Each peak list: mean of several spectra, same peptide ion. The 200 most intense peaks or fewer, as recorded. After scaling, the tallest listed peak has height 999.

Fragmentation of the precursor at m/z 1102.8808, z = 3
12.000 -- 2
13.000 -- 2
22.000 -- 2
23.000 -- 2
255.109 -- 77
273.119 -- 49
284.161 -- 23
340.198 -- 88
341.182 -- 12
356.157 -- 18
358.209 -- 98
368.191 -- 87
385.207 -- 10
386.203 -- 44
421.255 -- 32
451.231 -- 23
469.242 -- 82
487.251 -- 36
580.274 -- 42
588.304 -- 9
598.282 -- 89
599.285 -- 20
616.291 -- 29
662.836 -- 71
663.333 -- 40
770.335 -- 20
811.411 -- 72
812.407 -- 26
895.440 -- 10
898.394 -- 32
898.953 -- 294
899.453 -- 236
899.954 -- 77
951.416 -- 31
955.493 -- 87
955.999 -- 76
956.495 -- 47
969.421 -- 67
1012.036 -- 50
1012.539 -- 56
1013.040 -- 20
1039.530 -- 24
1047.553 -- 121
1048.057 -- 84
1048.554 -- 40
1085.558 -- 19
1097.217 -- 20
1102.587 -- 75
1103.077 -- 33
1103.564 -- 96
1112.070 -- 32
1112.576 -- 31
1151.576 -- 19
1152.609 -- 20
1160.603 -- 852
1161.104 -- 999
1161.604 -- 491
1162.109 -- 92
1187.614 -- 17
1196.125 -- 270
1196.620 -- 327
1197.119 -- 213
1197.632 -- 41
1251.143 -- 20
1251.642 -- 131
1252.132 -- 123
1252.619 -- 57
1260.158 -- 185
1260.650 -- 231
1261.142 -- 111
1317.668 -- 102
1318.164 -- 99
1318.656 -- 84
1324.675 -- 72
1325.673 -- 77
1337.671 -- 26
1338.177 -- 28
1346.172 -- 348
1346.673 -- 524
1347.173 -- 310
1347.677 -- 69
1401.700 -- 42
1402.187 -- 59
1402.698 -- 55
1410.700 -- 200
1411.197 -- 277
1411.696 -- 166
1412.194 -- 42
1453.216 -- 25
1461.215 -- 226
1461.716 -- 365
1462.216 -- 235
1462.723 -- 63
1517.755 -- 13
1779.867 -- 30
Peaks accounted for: 421.255 -> y3 +VFR, 811.411 -> y7, 1039.530 -> y9 +VE, 1324.675 -> y11 +RE, 662.836 -> y11²⁺, 898.953 -> y15²⁺, 955.493 -> y16²⁺ +L, 1012.036 -> y17²⁺ +L, 1047.553 -> y18²⁺ +A, 1112.070 -> y19²⁺ +E, 1160.603 -> y20²⁺ +P, 1196.125 -> y21²⁺ +A, 1260.158 -> y22²⁺ +Q, 1317.668 -> y23²⁺ +D, 1346.172 -> y24²⁺ +G, 1410.700 -> y25²⁺ +E, 1461.215 -> y26²⁺ +T, 1517.755 -> y27²⁺ +L, 273.119 -> b4, 386.203 -> b5 +L, 487.251 -> b6 +T, 616.291 -> b7 +E, 1779.867 -> y15-NH3, 1187.614 -> y21-NH3²⁺, 1251.143 -> y22-H2O²⁺, 1251.642 -> y22-NH3²⁺, 1337.671 -> y24-NH3²⁺, 1401.700 -> y25-H2O²⁺, 255.109 -> b4-H2O, 368.191 -> b5-H2O, 469.242 -> b6-H2O, 598.282 -> b7-H2O, 770.335 -> b9-H2O, 898.394 -> b10-H2O, 969.421 -> b11-H2O, 358.209 -> a5, 588.304 -> a7, 1097.217 -> prec-NH3³⁺, 599.285 -> b7-H2O M+1, 663.333 -> y11²⁺ M+1, 812.407 -> y7 M+1, 899.453 -> y15²⁺ M+1, 899.954 -> y15²⁺ M+2, 955.999 -> y16²⁺ M+1, 956.495 -> y16²⁺ M+2, 1012.539 -> y17²⁺ M+1, 1013.040 -> y17²⁺ M+2, 1048.057 -> y18²⁺ M+1, 1048.554 -> y18²⁺ M+2, 1112.576 -> y19²⁺ M+1, 1161.104 -> y20²⁺ M+1, 1161.604 -> y20²⁺ M+2, 1162.109 -> y20²⁺ M+3, 1196.620 -> y21²⁺ M+1, 1197.119 -> y21²⁺ M+2, 1197.632 -> y21²⁺ M+3, 1252.132 -> y22-NH3²⁺ M+1, 1252.619 -> y22-NH3²⁺ M+2, 1260.650 -> y22²⁺ M+1, 1261.142 -> y22²⁺ M+2, 1318.164 -> y23²⁺ M+1, 1318.656 -> y23²⁺ M+2, 1325.673 -> y11 M+1, 1338.177 -> y24-NH3²⁺ M+1, 1346.673 -> y24²⁺ M+1, 1347.173 -> y24²⁺ M+2, 1347.677 -> y24²⁺ M+3, 1402.187 -> y25-H2O²⁺ M+1, 1402.698 -> y25-H2O²⁺ M+2, 1411.197 -> y25²⁺ M+1, 1411.696 -> y25²⁺ M+2, 1412.194 -> y25²⁺ M+3, 1461.716 -> y26²⁺ M+1, 1462.216 -> y26²⁺ M+2, 1462.723 -> y26²⁺ M+3
Best match: GGTGLTEGDQAPEALLPLFDREVEGFGEVFR (confidence 0.99)
Monoisotopic mass: 3305.6204 Da
Bond coverage: 17 of 30
Protein match: Molybdenum cofactor biosynthesis protein B (moaB, P0AEZ9)
Stretches of unproven order: G1-G4, P17-D20, R21-E22, V23-E24, G25-E28, V29-R31

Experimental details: Sample origin: Escherichia coli. Dissociation method: HCD.